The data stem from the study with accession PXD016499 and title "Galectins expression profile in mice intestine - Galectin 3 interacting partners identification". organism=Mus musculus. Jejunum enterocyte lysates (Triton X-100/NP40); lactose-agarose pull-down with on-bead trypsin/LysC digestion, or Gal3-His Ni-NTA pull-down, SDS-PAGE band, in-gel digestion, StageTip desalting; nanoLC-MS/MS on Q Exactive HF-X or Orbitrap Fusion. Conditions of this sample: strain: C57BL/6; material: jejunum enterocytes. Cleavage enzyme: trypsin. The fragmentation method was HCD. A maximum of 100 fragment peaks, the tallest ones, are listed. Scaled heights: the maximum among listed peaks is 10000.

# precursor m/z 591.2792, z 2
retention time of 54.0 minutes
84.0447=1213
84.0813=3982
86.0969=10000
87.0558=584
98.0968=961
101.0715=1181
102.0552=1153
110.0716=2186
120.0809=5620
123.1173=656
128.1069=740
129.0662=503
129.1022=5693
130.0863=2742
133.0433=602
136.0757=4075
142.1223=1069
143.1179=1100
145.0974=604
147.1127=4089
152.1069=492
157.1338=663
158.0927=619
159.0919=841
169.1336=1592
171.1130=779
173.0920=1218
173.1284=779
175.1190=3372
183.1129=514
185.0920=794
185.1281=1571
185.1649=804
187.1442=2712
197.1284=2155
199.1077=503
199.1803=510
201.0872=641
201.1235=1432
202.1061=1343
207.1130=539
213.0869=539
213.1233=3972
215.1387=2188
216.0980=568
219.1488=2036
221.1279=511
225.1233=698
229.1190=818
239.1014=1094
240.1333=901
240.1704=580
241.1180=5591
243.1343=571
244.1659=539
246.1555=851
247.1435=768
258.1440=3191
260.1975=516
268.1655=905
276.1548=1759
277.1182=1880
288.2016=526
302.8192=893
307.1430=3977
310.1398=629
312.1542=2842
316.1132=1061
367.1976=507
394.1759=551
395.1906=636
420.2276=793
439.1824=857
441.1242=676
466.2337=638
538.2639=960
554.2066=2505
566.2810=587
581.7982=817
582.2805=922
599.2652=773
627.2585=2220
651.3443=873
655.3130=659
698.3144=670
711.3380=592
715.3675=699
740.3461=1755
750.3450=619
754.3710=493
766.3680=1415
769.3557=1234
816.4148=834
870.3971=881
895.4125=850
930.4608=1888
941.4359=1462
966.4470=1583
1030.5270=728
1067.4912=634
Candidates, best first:
1. [+26.0157]-VDATADYIC[+57.0215]K | 85%
Mods: an acetaldehyde adduct on the N-terminus and carbamidomethylation on C9 | Bond coverage: 8 of 9 | Protein: ATP-citrate synthase (Acly, Q91V92) | Residues: 221-230 | Measured neutral mass: 1180.544 Da
Identified fragments: immonium K-NH3 84.08, immonium L/I 86.10, a(1) 98.10, y(1)-H2O 129.10, y(1)-NH3 130.09, immonium C(cam) 133.04, immonium Y 136.08, y(1) 147.11, a(2) 213.12, b(2) 241.12, y(2) 307.14, b(3) 312.15, b(4)-H2O 395.19, y(3) 420.23, b(5)-H2O 466.23, b(6) 599.27, y(5) 698.31, y(6) 769.36, y(7) 870.40, y(8) 941.44